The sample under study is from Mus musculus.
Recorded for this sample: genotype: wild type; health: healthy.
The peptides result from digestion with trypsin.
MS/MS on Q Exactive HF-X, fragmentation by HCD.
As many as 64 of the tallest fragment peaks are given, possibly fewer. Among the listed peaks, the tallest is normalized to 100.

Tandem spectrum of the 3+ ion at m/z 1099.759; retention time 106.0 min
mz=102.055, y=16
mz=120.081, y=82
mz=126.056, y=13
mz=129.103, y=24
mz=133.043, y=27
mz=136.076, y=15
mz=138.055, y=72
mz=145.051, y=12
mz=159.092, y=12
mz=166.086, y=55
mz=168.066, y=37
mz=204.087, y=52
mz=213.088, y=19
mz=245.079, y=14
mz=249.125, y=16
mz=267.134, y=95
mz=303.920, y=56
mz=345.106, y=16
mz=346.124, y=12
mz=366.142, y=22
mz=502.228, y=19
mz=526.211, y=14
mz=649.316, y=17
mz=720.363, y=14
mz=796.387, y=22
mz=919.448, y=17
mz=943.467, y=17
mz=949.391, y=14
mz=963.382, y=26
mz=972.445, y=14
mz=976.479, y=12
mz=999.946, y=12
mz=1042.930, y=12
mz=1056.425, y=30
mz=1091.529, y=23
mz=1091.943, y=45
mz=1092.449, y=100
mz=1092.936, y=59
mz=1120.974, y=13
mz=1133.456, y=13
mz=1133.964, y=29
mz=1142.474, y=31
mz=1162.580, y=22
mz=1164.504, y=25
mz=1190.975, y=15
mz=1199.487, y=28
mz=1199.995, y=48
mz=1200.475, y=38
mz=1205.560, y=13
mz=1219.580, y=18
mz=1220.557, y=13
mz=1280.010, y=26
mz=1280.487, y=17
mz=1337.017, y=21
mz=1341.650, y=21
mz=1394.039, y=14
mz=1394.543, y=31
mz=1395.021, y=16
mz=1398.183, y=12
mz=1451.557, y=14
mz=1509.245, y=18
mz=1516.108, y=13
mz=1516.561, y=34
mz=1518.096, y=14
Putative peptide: SEERPYC(cam)EIC(cam)EMFGHWATNC(cam)NDDETF [very high]
Modified residues: carbamidomethylation on C7, carbamidomethylation on C10 and carbamidomethylation on C20
Chemical formula: C138H193N37O50S4
Monoisotopic mass: 3296.2580 Da
Intensity explained: 49%
From protein: CAP-Gly domain-containing linker protein 1 (Clip1, Q922J3)
Protein's organism: Mus musculus
Neutral mass: 3296.255 Da
Assigned peaks:
102.055: E immonium
120.081: F immonium
133.043: C(cam) immonium
136.076: Y immonium
159.092: W immonium
166.086: y1
249.125: y2-18
267.134: y2
345.106: int(NDD)
346.124: b3
502.228: b4
526.211: b8^2
963.382: b15^2
1056.425: b16^2
1091.943: b17^2
1092.449: b17^2 13C
1133.456: b18-18^2
1133.964: b18-17^2
1142.474: b18^2
1164.504: b9
1190.975: b19-17^2
1199.487: b19^2
1199.995: b19^2 13C
1394.039: b22^2
1394.543: b22^2 13C
1451.557: b23^2